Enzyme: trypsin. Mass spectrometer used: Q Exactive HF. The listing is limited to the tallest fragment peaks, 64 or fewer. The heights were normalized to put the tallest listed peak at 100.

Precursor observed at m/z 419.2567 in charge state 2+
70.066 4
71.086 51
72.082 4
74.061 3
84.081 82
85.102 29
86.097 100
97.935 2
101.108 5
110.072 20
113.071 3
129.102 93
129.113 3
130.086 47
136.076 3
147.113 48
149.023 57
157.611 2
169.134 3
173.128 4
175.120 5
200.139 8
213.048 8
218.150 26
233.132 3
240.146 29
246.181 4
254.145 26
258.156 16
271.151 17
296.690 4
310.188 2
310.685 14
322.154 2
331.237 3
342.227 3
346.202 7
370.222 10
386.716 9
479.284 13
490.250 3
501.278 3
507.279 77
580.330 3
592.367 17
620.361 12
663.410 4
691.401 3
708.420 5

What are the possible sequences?
NRVHLAK (prob. 95%)

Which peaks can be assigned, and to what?
y1 (147.11); y2 (218.15); y3 (331.24); b2 (271.15); b3 (370.22); b4 (507.28); b4++ (254.15); b5 (620.36); b5++ (310.69); b6 (691.40); b6++ (346.20); y1-H2O (129.10); y1-NH3 (130.09); y2-H2O (200.14); b4-NH3 (490.25); a3 (342.23); a4 (479.28); a5 (592.37); a6 (663.41); immonium V (72.08); immonium K-NH3 (84.08); immonium L/I (86.10); immonium K (101.11); immonium H (110.07); immonium R (129.11)

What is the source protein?
Energy-dependent translational throttle protein EttA (ettA, A0A1I7NWI9, Hyphomicrobium facile), residues 448 to 454; it is shared, with other genes numbering 1.

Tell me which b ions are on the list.
b2, b3, b4, b5 and b6.

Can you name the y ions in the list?
y1, y2 and y3.